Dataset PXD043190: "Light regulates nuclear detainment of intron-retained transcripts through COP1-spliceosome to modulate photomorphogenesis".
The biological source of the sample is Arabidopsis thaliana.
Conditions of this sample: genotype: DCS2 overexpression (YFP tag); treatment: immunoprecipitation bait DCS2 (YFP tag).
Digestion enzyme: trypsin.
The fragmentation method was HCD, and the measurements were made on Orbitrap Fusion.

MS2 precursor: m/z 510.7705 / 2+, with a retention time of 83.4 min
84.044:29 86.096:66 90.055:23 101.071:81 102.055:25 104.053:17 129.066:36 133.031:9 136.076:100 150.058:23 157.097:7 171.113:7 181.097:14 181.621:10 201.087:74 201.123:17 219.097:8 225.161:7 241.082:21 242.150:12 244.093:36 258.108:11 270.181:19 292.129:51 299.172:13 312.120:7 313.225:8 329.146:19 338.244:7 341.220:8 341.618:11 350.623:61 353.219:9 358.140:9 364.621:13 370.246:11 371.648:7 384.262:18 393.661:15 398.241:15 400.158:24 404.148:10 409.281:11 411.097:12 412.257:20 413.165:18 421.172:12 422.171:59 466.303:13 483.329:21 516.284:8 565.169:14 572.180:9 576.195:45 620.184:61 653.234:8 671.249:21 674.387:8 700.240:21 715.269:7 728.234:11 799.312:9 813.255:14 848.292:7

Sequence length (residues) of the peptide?
The peptide has 10 residues.

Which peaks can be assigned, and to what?
* 84.04 = immonium E-H2O
* 86.10 = immonium L/I
* 90.06 = y1
* 101.07 = immonium Q
* 102.06 = immonium E
* 136.08 = immonium Y
* 157.10 = b2
* 201.09 = y2-H2O
* 219.10 = y2
* 242.15 = GLA internal
* 270.18 = b3
* 299.17 = GLAG internal
* 313.23 = a4
* 329.15 = y3-H2O
* 341.22 = b4
* 370.25 = a5
* 398.24 = b5
* 421.17 = YQE internal
* 674.39 = b7

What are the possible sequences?
VGLAGLYQEA, very high

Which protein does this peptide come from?
Nuclear transport factor 2B (NTF2B, Q9C7F5), residues 26 to 35 (not unique: other genes encoding it, 1).

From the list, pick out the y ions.
y1 and y2.

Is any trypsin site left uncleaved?
No site was missed.